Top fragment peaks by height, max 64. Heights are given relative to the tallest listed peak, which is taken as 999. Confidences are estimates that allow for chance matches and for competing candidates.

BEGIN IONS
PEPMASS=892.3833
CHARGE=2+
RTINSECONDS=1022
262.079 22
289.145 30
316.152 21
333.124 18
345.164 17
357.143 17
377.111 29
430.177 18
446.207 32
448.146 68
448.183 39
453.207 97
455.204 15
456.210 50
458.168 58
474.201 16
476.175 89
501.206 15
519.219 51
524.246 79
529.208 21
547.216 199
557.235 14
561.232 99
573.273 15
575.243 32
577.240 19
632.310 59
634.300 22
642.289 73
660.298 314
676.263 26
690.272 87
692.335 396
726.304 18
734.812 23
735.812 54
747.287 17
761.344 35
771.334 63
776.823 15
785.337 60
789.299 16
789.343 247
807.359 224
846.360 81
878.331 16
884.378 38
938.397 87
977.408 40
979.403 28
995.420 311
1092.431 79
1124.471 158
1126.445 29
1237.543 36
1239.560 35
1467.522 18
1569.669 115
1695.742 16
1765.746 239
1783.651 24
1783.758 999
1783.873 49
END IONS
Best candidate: VDTC[+57.0215]ALEGMDPAAYDR [99%]
Modifications: carbamidomethylation on C4
Molecular formula: C73H114N20O28S2
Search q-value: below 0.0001
Protein match: Nitroreductase (Amuc_1440, B2UKY9)
Protein positions: 156-171
Organism: Akkermansia muciniphila
Observed mass: 1782.752 Da
Residues the ladder does not order: V1-D2, P11-A12, Y14-R16
Marked peaks: [(453.207, "y3"), (524.246, "y4"), (692.335, "y6"), (807.359, "y7"), (938.397, "y8"), (995.420, "y9"), (1124.471, "y10"), (1237.543, "y11"), (734.812, "y13 2+"), (1569.669, "y14"), (785.337, "y14 2+"), (316.152, "b3"), (476.175, "b4"), (547.216, "b5"), (660.298, "b6"), (789.343, "b7"), (846.360, "b8"), (977.408, "b9"), (1092.431, "b10"), (726.304, "y13-NH3 2+"), (776.823, "y14-NH3 2+"), (458.168, "b4-H2O"), (529.208, "b5-H2O"), (642.289, "b6-H2O"), (771.334, "b7-H2O"), (448.183, "a4"), (519.219, "a5"), (632.310, "a6"), (761.344, "a7"), (1783.758, "parent"), (333.124, "internal TC[+57.0215]A"), (377.111, "internal DTC[+57.0215]"), (446.207, "internal TC[+57.0215]AL"), (448.146, "internal DTC[+57.0215]A"), (474.201, "internal C[+57.0215]ALE")]

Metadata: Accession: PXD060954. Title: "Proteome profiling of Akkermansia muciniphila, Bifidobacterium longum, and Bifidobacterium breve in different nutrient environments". Organism: Akkermansia muciniphila ATCC BAA-835. Sample details: strain: ATCC BAA-835; treatment: monoculture; medium: BHI base medium; material: cell pellet; time: 24 h. The sample was digested using trypsin. Instrument used: timsTOF Pro.